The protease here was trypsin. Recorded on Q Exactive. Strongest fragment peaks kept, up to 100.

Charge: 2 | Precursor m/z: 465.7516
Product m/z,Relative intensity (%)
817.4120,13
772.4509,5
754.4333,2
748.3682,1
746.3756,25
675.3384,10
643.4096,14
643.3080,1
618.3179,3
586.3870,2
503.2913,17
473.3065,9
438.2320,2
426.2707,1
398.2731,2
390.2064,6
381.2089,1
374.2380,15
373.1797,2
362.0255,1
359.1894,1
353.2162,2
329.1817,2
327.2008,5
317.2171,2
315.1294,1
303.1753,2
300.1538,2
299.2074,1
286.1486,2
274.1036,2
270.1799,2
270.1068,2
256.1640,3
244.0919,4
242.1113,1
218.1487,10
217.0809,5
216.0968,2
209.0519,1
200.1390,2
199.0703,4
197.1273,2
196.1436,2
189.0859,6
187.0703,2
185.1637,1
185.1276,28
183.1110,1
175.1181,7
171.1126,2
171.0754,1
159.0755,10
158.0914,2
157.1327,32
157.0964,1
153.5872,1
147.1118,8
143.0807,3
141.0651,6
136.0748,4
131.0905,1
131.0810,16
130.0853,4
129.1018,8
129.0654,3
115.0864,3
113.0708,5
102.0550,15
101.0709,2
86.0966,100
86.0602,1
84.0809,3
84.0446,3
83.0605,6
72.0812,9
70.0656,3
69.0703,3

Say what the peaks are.
175.1181: y1 +R; 303.1753: y2 +Q; 390.2064: y3 +S; 503.2913: y4 +L; 618.3179: y5 +D; 675.3384: y6 +G; 746.3756: y7 +A; 817.4120: y8 +A; 185.1276: b2 +IA; 256.1640: b3 +A; 158.0914: y1-NH3; 286.1486: y2-NH3; 373.1797: y3-NH3; 157.1327: a2; 115.0864: internal AA-CO; 129.0654: internal AG; 143.0807: internal AA; 216.0968: internal SQ; 244.0919: internal AGD; 315.1294: internal AAGD; 329.1817: internal LSQ; 84.0446: immonium Q-NH3; 86.0966: immonium L/I; 101.0709: immonium Q

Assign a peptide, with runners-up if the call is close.
1. IAAGDLSQR (prob. 99%)
Probably mixed in: ASEGLVGVAK [z=2] - 147.1118: y1; 159.0755: b2; 218.1487: y2; 317.2171: y3; 374.2380: y4; 473.3065: y5; 586.3870: y6; 643.4096: y7; 772.4509: y8